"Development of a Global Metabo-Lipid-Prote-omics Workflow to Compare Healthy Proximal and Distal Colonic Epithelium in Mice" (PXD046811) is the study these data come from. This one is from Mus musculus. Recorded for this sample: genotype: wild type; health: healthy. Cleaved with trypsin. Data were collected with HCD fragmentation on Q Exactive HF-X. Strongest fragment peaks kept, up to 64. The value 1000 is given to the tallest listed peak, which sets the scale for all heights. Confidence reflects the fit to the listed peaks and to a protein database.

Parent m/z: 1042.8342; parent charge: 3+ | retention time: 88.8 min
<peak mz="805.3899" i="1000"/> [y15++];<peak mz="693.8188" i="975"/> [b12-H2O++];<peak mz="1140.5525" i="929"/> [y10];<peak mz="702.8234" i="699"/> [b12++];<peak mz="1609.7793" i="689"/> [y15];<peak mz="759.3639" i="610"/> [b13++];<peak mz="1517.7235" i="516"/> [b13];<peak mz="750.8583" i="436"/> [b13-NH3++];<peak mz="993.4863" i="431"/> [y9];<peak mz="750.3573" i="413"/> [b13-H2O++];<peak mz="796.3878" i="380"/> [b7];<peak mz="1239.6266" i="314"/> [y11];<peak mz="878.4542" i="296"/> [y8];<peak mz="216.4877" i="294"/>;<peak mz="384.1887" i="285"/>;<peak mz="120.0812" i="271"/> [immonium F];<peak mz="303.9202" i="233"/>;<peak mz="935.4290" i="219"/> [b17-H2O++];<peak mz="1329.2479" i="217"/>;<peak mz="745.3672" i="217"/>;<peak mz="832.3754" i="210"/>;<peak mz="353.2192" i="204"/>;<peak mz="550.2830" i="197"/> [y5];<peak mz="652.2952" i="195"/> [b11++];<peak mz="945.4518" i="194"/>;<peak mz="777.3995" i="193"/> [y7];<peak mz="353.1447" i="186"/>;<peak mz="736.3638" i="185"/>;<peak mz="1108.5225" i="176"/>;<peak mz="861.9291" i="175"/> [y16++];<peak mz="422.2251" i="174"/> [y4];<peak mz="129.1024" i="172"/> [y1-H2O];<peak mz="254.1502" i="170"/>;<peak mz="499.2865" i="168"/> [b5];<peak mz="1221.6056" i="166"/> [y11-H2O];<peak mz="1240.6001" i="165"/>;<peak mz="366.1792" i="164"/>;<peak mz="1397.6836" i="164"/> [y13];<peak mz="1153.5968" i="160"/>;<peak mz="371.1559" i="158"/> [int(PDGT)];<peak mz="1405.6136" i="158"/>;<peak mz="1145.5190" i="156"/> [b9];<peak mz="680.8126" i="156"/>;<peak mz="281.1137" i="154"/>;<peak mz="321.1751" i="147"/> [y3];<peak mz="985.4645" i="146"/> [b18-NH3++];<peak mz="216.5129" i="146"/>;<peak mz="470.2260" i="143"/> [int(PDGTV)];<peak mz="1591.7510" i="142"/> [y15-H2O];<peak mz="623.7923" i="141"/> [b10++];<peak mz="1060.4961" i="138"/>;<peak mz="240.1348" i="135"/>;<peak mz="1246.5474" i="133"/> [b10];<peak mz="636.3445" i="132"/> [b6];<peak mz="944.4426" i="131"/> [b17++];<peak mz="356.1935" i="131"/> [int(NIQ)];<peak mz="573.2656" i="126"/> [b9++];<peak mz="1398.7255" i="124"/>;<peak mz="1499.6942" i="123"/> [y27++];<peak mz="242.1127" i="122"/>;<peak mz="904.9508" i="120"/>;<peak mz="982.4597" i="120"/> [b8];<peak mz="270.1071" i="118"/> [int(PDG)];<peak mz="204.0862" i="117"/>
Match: KGDVVHC[Carbamidomethyl]WYTGTLPDGTVFDTNIQTSSK
Certainty: 99%
Modifications: carbamidomethylation on C7
Precursor mass error: +1.4 ppm
Share of listed intensity explained: 73%
Backbone bonds with an ion: 19 of 27
Neutral mass: 3125.481 Da